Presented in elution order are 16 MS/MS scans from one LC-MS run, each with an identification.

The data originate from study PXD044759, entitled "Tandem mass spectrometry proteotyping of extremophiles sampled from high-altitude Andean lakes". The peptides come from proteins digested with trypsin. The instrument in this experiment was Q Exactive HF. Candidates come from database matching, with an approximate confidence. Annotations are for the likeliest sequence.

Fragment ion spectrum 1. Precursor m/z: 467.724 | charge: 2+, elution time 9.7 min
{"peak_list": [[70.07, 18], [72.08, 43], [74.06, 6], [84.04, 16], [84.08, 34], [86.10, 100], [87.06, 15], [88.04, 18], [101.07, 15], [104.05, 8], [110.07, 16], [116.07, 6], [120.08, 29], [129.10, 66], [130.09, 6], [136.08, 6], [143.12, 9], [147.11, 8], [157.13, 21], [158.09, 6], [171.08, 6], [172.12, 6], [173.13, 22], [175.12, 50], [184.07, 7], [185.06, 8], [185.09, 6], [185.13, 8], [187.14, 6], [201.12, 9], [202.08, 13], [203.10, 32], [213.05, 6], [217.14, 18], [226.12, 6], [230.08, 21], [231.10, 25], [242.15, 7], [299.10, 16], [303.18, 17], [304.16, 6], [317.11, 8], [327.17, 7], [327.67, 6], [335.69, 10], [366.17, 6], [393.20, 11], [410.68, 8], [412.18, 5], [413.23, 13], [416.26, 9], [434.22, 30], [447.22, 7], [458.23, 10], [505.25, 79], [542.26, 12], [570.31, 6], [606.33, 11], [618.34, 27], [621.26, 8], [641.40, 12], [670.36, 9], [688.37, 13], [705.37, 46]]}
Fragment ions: 86.10: imm. L/I, 505.25: y_4, 175.12: y_1, 705.37: y_6, 434.22: y_3, 618.34: y_5, 173.13: SL-CO internal, 230.08: b_2, 157.13: LA-CO internal, 88.04: imm. D, 303.18: y_2, 84.04: imm. Q-NH3, 299.10: b_3-H2O, 87.06: a_1, 101.07: imm. Q, 202.08: a_2, 201.12: SL internal, 317.11: b_3, 185.13: LA internal, 104.05: imm. M, 213.05: b_2-NH3, 158.09: y_1-NH3, 412.18: b_4-H2O
Proposed peptides:
* NDSLAMQR	very high, 99%

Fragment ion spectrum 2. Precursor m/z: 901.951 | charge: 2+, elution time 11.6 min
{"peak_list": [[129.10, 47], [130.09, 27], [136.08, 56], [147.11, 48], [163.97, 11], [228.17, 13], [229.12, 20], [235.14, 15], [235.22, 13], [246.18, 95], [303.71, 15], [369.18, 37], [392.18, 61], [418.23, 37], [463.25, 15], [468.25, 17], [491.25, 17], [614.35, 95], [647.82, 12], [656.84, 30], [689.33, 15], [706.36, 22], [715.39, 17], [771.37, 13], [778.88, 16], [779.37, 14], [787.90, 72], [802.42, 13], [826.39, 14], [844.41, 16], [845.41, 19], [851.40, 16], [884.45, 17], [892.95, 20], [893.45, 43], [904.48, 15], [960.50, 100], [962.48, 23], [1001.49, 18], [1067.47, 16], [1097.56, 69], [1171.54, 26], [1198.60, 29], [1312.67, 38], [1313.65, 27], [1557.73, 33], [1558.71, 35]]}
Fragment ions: 960.50: y_10, 614.35: y_6, 246.18: y_2, 1097.56: y_11, 392.18: DYL internal, 136.08: imm. Y, 147.11: y_1, 129.10: y_1-H2O, 893.45: p-NH3(2+), 1312.67: y_13, 418.23: y_4, 369.18: PVGD internal, 1557.73: b_15, 656.84: y_13(2+), 1198.60: y_12, 130.09: y_1-NH3, 1171.54: b_11-H2O, 892.95: p-H2O(2+), 491.25: b_4, 715.39: y_7, 463.25: a_4, 826.39: b_7-NH3, 779.37: b_15(2+), 802.42: y_8, 228.17: y_2-H2O, 647.82: y_13-H2O(2+)
Proposed peptides:
* VDYLNTHGTSTPVGDVK	very high, 99%

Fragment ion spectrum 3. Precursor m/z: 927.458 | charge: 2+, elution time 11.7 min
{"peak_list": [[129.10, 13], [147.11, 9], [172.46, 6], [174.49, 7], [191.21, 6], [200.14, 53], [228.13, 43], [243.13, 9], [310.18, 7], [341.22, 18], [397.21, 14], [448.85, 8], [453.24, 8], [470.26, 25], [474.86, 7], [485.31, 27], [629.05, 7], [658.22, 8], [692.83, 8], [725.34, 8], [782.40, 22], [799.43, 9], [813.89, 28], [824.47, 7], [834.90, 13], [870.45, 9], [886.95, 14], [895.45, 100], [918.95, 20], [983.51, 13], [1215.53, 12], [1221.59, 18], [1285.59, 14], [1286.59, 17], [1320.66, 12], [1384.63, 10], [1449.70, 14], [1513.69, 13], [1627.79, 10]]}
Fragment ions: 895.45: p-CH4SO(2+), 200.14: a_2, 228.13: b_2, 813.89: y_14(2+), 470.26: b_4, 918.95: p-NH3(2+), 1221.59: y_11-CH4SO, 341.22: b_3, 1286.59: y_11 isotope, 1449.70: y_13-CH4SO, 1285.59: y_11, 397.21: y_3, 1513.69: y_13, 129.10: y_1-H2O, 1320.66: y_12-CH4SO, 1384.63: y_12, 870.45: y_15(2+), 147.11: y_1, 243.13: LE internal, 692.83: y_12(2+), 453.24: b_4-NH3, 310.18: y_2
Proposed peptides:
* NILEVGNSRPTM[Oxidation]ESYK	very high, 98%

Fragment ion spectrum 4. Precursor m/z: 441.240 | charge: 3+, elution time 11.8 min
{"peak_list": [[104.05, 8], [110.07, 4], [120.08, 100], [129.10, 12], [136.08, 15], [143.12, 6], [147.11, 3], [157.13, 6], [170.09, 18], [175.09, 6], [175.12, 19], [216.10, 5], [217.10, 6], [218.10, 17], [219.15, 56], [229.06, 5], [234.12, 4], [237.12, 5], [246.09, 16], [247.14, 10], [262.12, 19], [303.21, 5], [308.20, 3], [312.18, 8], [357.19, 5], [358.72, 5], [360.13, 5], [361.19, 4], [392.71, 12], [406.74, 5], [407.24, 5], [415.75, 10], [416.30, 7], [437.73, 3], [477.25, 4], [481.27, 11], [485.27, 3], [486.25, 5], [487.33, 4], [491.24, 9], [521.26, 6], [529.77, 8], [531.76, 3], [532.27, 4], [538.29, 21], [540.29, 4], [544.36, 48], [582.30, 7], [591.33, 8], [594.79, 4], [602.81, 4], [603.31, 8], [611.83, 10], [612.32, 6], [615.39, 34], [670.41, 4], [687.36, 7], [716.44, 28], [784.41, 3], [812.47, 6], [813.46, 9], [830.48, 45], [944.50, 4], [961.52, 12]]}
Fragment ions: 120.08: imm. F, 219.15: a_2, 544.36: y_5, 830.48: y_8, 615.39: y_6, 716.44: y_7, 538.29: y_10(2+), 262.12: FN internal, 175.12: y_1, 218.10: NM-CO internal, 246.09: NM internal, 961.52: y_9, 481.27: y_9(2+), 611.83: y_11(2+), 247.14: b_2, 415.75: y_8(2+), 813.46: y_8-NH3, 104.05: imm. M, 529.77: y_10-NH3(2+), 603.31: y_11-NH3(2+), 416.30: y_3, 812.47: y_8-H2O, 358.72: y_7(2+), 303.21: y_2, 216.10: NT internal, 360.13: NMN internal, 406.74: y_8-H2O(2+), 487.33: y_4, 944.50: y_9-NH3, 234.12: FN-CO internal, 361.19: b_3, 602.81: y_11-H2O(2+), 308.20: y_6(2+)
Proposed peptides:
* VFNMNTAGALKR	very high, 99%

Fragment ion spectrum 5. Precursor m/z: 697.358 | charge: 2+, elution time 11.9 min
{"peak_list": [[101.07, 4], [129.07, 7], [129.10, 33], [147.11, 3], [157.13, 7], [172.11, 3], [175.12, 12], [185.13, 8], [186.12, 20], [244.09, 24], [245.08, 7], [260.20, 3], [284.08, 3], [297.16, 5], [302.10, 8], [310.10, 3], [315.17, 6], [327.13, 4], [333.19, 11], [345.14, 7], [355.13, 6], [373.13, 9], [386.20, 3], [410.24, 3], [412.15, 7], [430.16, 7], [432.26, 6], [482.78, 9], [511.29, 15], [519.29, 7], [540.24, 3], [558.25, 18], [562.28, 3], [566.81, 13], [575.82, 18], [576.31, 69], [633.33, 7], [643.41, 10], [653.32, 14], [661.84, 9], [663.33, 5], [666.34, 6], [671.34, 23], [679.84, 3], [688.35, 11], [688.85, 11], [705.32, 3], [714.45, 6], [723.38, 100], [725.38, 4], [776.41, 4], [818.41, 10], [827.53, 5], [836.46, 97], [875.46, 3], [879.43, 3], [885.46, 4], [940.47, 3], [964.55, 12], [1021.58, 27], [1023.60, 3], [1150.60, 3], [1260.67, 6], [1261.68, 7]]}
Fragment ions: 723.38: y_7, 836.46: y_8, 576.31: y_6, 1021.58: y_10, 244.09: b_3, 671.34: b_7, 186.12: GK internal, 558.25: b_6, 575.82: y_11(2+), 511.29: y_10(2+), 653.32: b_7-H2O, 566.81: y_11-H2O(2+), 964.55: y_9, 175.12: y_1, 688.85: p-NH3(2+), 333.19: y_3, 688.35: p-H2O(2+), 818.41: b_8, 373.13: b_4, 661.84: y_13(2+), 482.78: y_9(2+), 302.10: GDE internal, 345.14: a_4, 430.16: b_5, 633.33: y_12(2+), 245.08: DE internal, 129.07: b_2, 412.15: b_5-H2O, 519.29: y_5, 355.13: b_4-H2O, 432.26: y_4, 315.17: EGK internal, 297.16: EGK-H2O internal, 101.07: a_2, 540.24: b_6-H2O, 284.08: GDE-H2O internal
Proposed peptides:
* AGDEGKLFGSVGTR	very high, 99%

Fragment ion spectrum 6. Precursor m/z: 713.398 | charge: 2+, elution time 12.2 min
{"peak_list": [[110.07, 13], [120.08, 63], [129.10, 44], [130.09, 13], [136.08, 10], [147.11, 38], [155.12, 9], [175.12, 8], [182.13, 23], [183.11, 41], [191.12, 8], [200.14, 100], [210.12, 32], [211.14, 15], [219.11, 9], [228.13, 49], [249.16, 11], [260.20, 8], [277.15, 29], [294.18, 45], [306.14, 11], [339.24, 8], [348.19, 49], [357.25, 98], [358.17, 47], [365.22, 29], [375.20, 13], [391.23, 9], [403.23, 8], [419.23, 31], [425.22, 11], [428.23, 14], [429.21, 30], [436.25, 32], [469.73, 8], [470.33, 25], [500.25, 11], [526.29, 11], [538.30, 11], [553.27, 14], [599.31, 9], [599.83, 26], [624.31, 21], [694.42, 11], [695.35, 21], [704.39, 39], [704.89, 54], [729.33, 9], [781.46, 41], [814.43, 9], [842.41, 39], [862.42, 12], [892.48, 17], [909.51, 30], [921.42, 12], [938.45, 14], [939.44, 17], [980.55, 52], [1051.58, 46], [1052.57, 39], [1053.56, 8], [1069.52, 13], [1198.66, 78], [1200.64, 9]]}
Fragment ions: 200.14: a_2, 357.25: y_3, 1198.66: y_11, 120.08: imm. F, 704.89: p-NH3(2+), 980.55: y_9, 228.13: b_2, 358.17: b_3-NH3, 1051.58: y_10, 129.10: y_1-H2O, 781.46: y_7, 704.39: p-H2O(2+), 147.11: y_1, 210.12: b_2-H2O, 429.21: b_4-NH3, 909.51: y_8, 599.83: y_11(2+), 470.33: y_4, 939.44: b_9-NH3, 892.48: y_8-NH3, 211.14: LP internal, 938.45: b_9-H2O, 428.23: b_4-H2O, 130.09: y_1-NH3, 110.07: imm. H, 375.20: b_3, 694.42: y_6, 500.25: b_5-NH3, 425.22: SSHL internal, 219.11: FA internal, 391.23: y_7(2+), 260.20: y_2, 191.12: FA-CO internal, 339.24: y_3-H2O, 469.73: b_9-H2O(2+)
Proposed peptides:
* QVFAAQSSHLPLK	very high, 99%

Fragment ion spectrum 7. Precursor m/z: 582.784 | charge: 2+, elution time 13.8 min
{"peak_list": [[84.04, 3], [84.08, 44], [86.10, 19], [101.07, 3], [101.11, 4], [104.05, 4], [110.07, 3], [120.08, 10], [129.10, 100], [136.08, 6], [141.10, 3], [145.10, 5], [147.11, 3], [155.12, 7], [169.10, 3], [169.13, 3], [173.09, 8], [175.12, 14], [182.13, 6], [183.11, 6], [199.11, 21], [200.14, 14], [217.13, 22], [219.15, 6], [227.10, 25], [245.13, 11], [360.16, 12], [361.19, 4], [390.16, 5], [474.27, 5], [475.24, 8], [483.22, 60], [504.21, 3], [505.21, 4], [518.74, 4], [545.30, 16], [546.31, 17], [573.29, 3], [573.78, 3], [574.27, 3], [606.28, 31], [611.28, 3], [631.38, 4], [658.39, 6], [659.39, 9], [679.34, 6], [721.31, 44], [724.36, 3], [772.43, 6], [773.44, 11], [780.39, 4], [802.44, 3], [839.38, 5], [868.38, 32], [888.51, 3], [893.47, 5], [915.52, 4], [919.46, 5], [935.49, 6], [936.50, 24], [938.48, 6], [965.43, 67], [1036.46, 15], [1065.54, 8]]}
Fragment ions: 965.43: y_7, 483.22: y_7(2+), 721.31: y_5, 84.08: imm. K-NH3, 868.38: y_6, 606.28: y_4, 217.13: PF-CO internal, 1036.46: y_8, 200.14: b_2, 175.12: y_1, 360.16: PFD internal, 245.13: PF internal, 120.08: imm. F, 475.24: y_3, 182.13: b_2-H2O, 183.11: b_2-NH3, 101.11: a_1, 518.74: y_8(2+), 104.05: imm. M, 573.78: p-H2O(2+), 574.27: p-NH3(2+), 141.10: AP-CO internal, 169.10: AP internal
Proposed peptides:
* KAPFDMWNR	very high, 99%

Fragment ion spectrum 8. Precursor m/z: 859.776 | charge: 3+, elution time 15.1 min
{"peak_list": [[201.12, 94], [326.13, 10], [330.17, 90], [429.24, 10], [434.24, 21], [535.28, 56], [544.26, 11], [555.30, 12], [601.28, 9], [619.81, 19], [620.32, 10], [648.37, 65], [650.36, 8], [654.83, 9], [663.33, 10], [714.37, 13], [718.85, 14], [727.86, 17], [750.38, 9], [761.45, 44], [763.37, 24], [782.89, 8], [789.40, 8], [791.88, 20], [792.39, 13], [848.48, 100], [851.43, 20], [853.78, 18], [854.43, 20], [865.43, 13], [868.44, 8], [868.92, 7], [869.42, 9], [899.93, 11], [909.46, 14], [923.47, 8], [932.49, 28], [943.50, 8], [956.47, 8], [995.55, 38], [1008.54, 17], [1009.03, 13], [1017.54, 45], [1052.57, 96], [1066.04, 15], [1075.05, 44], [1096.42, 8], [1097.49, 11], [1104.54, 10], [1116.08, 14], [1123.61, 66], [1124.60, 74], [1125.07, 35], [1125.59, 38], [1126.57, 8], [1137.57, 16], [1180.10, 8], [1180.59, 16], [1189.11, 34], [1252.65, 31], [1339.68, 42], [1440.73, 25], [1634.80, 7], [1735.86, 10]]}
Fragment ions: 848.48: y_8, 1052.57: y_10, 201.12: b_2, 330.17: b_3, 1124.60: y_22(2+), 1123.61: y_11, 648.37: y_6, 535.28: y_5, 1017.54: y_20(2+), 761.45: y_7, 1075.05: y_21(2+), 1339.68: y_13, 995.55: y_9, 1189.11: y_23(2+), 1252.65: y_12, 932.49: y_18(2+), 1440.73: y_14, 763.37: b_15(2+), 434.24: y_4, 791.88: b_16(2+), 619.81: b_12(2+), 853.78: p-H2O(3+), 727.86: b_14(2+), 1008.54: y_20-H2O(2+), 1180.59: y_23-NH3(2+), 1137.57: b_11, 1066.04: y_21-H2O(2+), 1116.08: b_22(2+), 718.85: b_14-H2O(2+), 1009.03: y_20-NH3(2+), 865.43: b_17(2+), 714.37: b_7, 899.93: b_18-H2O(2+), 544.26: b_5, 1735.86: y_17, 429.24: b_4, 663.33: b_13(2+), 601.28: b_6, 654.83: b_13-NH3(2+), 923.47: y_18-H2O(2+), 782.89: b_16-H2O(2+), 943.50: b_9, 1180.10: y_23-H2O(2+), 868.44: y_17(2+), 956.47: b_19-H2O(2+), 789.40: y_15(2+), 1634.80: y_16
Proposed peptides:
* SLEVDGIKTGHTSEAGFSLITSATR	very high, 99%

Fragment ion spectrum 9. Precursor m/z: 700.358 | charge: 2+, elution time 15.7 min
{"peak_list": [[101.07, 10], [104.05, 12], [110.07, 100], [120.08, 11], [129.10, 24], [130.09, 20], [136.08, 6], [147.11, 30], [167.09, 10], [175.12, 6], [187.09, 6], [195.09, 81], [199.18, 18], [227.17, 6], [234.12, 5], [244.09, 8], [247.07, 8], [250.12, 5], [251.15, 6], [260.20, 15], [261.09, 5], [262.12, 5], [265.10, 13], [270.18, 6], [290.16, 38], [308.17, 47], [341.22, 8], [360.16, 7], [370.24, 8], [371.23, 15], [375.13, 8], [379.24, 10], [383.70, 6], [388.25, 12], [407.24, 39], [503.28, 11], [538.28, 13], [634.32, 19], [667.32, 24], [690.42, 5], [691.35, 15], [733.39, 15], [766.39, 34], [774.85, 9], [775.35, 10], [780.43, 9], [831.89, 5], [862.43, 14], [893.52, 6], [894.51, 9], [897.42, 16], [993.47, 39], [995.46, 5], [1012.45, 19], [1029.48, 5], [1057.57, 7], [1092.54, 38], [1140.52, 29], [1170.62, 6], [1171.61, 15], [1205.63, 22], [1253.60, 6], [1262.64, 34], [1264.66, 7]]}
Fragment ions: 110.07: imm. H, 195.09: b_2, 308.17: b_3, 407.24: b_4, 993.47: y_8, 290.16: b_3-H2O, 1092.54: y_9, 1262.64: y_11, 766.39: b_7, 147.11: y_1, 1140.52: b_10, 129.10: y_1-H2O, 667.32: b_6, 1205.63: y_10, 130.09: y_1-NH3, 1012.45: b_9, 634.32: y_5, 897.42: b_8, 260.20: y_2, 691.35: p-H2O(2+), 733.39: y_6, 371.23: y_3-NH3, 862.43: y_7, 538.28: b_5, 388.25: y_3, 104.05: imm. M, 503.28: y_4, 379.24: a_4, 101.07: imm. Q, 167.09: a_2, 244.09: DQ internal, 370.24: y_3-H2O, 375.13: MDQ internal, 247.07: MD internal, 360.16: VME internal, 1253.60: b_11, 270.18: GIV internal, 383.70: b_7(2+), 261.09: ME internal
Proposed peptides:
* HGIVMEVMDQIK	very high, 99%

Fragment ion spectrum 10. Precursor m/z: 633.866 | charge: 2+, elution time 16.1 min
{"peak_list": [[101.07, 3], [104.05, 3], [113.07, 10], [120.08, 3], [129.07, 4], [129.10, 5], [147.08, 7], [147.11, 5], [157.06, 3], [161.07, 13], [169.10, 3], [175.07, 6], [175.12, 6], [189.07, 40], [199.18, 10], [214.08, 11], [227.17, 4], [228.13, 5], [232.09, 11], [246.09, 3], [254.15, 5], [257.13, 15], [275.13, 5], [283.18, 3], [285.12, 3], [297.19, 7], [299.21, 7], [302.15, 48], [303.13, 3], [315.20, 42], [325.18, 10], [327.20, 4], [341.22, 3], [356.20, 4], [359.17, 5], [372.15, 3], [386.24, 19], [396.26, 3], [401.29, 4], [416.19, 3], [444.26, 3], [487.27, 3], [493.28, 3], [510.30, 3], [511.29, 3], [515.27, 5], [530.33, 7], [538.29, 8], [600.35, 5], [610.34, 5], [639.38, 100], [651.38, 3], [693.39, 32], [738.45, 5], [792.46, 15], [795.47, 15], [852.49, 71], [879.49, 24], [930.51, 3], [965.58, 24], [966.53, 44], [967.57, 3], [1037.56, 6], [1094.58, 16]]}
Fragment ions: 639.38: y_7, 852.49: y_10, 302.15: b_3, 315.20: y_3, 189.07: b_2, 965.58: y_11, 386.24: y_4, 795.47: y_9, 161.07: a_2, 325.18: PGVA internal, 199.18: LL-CO internal, 297.19: y_3-H2O, 129.10: y_1-H2O, 254.15: GVP internal, 610.34: b_7-H2O, 738.45: y_8, 147.11: y_1, 228.13: LGG internal, 327.20: LGGV internal, 227.17: LL internal, 493.28: PGVAPA internal, 104.05: imm. M, 169.10: AP internal, 341.22: LLGG internal
Proposed peptides:
* GMLLGGVPGVAPAK	very high, 99%

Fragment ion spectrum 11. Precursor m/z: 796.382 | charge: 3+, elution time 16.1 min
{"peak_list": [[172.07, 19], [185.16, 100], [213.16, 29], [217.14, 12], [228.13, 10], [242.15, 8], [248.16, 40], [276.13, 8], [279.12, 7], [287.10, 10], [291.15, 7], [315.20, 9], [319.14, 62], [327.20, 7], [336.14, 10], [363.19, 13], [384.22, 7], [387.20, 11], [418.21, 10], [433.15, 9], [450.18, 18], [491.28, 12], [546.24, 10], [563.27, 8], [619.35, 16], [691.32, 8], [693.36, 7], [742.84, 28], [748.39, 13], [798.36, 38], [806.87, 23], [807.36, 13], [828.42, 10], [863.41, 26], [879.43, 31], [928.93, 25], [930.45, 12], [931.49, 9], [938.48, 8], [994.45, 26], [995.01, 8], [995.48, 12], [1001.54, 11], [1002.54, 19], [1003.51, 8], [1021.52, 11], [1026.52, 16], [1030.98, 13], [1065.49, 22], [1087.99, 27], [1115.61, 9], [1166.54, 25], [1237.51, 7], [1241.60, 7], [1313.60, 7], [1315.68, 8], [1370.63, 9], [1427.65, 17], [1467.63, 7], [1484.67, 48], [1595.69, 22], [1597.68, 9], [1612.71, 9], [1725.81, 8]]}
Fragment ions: 185.16: a_2, 319.14: NGF internal, 1484.67: y_14, 248.16: y_2, 798.36: y_15-NH3(2+), 879.43: y_7, 213.16: b_2, 742.84: y_14(2+), 1087.99: y_20(2+), 994.45: y_8, 863.41: y_16(2+), 1166.54: y_10, 928.93: y_17(2+), 806.87: y_15(2+), 1065.49: y_9, 1595.69: y_15-NH3, 172.07: NG internal, 450.18: NGFM internal, 1427.65: y_13, 619.35: y_5, 1030.98: y_19(2+), 748.39: y_6, 363.19: y_3, 491.28: y_4, 228.13: IN internal, 336.14: GFM internal, 1370.63: y_12, 1612.71: y_15, 242.15: IQ internal, 1725.81: y_16, 1313.60: y_11, 327.20: b_3, 1467.63: y_14-NH3, 384.22: b_4, 279.12: FM internal
Proposed peptides:
* VINGFMIQGGGFTADMEQKDTK	very high, 99%

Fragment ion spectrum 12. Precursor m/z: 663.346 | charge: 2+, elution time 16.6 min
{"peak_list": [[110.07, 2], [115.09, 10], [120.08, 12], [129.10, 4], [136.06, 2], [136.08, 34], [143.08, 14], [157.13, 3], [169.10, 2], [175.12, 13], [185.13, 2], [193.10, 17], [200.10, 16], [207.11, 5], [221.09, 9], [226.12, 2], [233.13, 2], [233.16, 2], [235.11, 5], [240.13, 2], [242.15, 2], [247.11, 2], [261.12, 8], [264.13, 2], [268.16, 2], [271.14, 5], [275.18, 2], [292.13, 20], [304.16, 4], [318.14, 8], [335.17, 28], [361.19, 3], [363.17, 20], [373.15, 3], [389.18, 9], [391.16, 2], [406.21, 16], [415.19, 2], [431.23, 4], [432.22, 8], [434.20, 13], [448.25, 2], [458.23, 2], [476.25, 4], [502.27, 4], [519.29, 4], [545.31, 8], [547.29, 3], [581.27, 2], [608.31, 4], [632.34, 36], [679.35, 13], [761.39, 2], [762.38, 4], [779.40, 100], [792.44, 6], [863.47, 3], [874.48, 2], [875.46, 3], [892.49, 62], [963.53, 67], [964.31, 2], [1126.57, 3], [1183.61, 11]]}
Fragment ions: 779.40: y_6, 963.53: y_8, 892.49: y_7, 632.34: y_5, 136.08: imm. Y, 335.17: a_4, 363.17: b_4, 292.13: AGY internal, 193.10: GY-CO internal, 200.10: b_3, 406.21: a_5, 143.08: b_2, 175.12: y_1, 434.20: b_5, 120.08: imm. F, 1183.61: y_10, 115.09: a_2, 221.09: GY internal, 432.22: y_3, 545.31: y_4, 235.11: YA internal, 207.11: YA-CO internal, 762.38: y_6-NH3, 476.25: FSLQ internal, 304.16: y_2, 519.29: a_6, 157.13: AI-CO internal, 547.29: b_6, 875.46: y_7-NH3, 761.39: y_6-H2O, 415.19: y_3-NH3, 242.15: LQ internal, 874.48: y_7-H2O, 185.13: AI internal
Proposed peptides:
* AAGYAIFSLQER	very high, 99%

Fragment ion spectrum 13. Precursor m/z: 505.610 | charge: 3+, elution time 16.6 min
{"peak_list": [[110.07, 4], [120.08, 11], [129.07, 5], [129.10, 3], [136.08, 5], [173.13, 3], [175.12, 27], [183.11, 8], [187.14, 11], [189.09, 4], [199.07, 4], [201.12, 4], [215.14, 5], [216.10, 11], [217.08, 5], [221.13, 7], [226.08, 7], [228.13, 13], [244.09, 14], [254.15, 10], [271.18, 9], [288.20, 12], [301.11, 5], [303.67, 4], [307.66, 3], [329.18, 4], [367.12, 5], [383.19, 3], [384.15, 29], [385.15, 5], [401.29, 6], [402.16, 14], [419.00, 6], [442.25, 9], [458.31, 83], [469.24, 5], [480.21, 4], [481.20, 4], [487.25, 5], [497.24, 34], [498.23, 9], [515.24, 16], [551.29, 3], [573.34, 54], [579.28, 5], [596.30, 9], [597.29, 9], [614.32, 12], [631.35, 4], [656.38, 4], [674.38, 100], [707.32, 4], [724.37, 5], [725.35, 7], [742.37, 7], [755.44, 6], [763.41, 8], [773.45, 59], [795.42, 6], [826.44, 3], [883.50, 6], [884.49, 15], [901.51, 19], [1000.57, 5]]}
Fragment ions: 674.38: y_6, 458.31: y_4, 773.45: y_7, 573.34: y_5, 497.24: b_5-H2O, 384.15: b_4-H2O, 175.12: y_1, 901.51: y_8, 515.24: b_5, 884.49: y_8-NH3, 402.16: b_4, 244.09: b_2, 228.13: VQ internal, 288.20: y_2, 614.32: b_6, 216.10: a_2, 187.14: TI-CO internal, 596.30: b_6-H2O, 597.29: b_6-NH3, 271.18: y_2-NH3, 442.25: y_8-H2O(2+), 183.11: VT-H2O internal, 742.37: b_7, 226.08: b_2-H2O, 401.29: y_3, 883.50: y_8-H2O, 755.44: y_7-H2O, 724.37: b_7-H2O, 301.11: b_3, 217.08: TD internal, 487.25: a_5, 1000.57: y_9, 215.14: TI internal, 199.07: TD-H2O internal, 201.12: VT internal, 329.18: y_6-NH3(2+), 656.38: y_6-H2O, 189.09: TD-CO internal, 173.13: VT-CO internal
Proposed peptides:
* NEGTIVQVTDGIIR	very high, 99%

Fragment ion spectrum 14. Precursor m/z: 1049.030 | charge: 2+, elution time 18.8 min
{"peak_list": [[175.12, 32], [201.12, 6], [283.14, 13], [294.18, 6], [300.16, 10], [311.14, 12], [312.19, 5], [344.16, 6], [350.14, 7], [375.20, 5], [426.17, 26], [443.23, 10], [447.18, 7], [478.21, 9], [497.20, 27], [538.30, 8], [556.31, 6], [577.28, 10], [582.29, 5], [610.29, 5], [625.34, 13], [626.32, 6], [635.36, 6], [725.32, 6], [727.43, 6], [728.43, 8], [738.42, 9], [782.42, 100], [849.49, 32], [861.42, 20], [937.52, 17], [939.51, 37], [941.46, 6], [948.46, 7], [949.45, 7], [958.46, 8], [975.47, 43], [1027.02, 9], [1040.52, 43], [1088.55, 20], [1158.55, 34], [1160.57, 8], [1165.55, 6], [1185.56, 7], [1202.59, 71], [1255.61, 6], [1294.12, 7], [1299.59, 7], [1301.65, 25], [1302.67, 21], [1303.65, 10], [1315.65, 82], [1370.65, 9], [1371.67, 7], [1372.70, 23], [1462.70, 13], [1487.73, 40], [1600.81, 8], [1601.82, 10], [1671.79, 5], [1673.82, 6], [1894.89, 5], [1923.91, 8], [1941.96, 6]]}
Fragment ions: 782.42: y_6, 1315.65: b_12, 1040.52: p-NH3(2+), 939.51: b_9, 1158.55: y_9, 175.12: y_1, 1462.70: b_13, 1370.65: y_11, 538.30: y_4, 1923.91: y_17-NH3, 635.36: y_5, 727.43: b_7, 1671.79: y_14
Proposed peptides:
* RGVLAVMPDFNDFPYTVR	high, 90%

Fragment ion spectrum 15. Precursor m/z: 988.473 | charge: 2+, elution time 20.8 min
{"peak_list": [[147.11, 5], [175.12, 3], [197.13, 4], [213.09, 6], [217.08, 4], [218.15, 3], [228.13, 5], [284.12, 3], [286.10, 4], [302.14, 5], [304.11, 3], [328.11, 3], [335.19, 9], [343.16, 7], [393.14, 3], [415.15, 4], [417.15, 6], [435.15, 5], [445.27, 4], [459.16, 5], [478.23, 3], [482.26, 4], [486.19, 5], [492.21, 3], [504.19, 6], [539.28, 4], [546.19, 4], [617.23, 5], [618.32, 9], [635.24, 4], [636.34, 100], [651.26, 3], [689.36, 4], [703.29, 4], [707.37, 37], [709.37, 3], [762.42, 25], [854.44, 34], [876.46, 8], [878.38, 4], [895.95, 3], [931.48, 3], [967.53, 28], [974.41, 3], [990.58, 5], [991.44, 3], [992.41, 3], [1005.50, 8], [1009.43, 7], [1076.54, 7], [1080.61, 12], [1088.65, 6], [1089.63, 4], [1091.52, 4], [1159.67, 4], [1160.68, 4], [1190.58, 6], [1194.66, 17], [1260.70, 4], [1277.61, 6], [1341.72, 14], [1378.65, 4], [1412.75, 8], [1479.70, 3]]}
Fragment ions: 636.34: y_6, 707.37: y_7, 854.44: y_8, 967.53: y_9, 1194.66: y_11, 1341.72: y_12, 1080.61: y_10, 618.32: y_6-H2O, 335.19: y_3, 1412.75: y_13, 1009.43: b_9, 417.15: b_4-H2O, 228.13: NL internal, 617.23: b_6-H2O, 435.15: b_4, 147.11: y_1, 302.14: TEA internal, 635.24: b_6, 689.36: y_7-H2O, 482.26: y_4, 539.28: y_5, 286.10: SDT-H2O internal, 546.19: b_5-H2O, 217.08: DT internal, 284.12: TEA-H2O internal, 992.41: b_9-NH3, 304.11: SDT internal
Proposed peptides:
* MSDTEAFNLIFAPGFSTK	very high, 99%

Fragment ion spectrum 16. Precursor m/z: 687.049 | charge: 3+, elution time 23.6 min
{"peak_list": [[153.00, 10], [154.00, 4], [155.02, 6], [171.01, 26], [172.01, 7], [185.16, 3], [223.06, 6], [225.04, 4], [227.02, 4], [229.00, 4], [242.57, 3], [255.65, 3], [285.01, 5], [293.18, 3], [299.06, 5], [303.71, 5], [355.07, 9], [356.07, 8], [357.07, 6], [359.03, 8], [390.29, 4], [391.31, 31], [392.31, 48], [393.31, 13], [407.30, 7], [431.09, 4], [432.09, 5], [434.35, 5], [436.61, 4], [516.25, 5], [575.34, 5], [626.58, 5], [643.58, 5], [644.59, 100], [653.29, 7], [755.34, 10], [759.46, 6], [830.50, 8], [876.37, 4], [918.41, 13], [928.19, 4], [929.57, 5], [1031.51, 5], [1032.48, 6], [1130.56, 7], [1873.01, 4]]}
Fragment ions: 918.41: b_8, 755.34: b_7, 830.50: y_8, 1130.56: b_10, 759.46: y_7, 575.34: y_5, 1031.51: b_9, 929.57: y_9, 516.25: b_9(2+)
Proposed peptides:
* HFEVNAGYIVVAALSELVK	high, 90%